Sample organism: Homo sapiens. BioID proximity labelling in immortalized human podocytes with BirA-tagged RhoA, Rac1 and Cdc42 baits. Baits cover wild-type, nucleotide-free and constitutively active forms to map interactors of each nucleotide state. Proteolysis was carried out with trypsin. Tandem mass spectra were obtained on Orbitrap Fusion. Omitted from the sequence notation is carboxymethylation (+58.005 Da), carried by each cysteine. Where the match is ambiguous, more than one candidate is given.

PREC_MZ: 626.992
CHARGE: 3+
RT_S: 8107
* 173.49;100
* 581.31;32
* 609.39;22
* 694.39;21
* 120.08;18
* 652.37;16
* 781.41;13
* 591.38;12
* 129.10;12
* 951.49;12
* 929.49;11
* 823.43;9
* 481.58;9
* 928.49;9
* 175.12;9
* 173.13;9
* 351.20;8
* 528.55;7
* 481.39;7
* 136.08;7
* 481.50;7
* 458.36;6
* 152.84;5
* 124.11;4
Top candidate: (+27.99)-VRPAELEQFESTIGFK
Chance of being right: 30%
Observed mass: 1877.954 Da
Assignments: 120.08 -> imm(F), 129.10 -> y1-H2O, 351.20 -> y3, 581.31 -> b5, 652.37 -> y6, 694.39 -> b6, 781.41 -> y7, 823.43 -> b7, 928.49 -> y8, 951.49 -> b8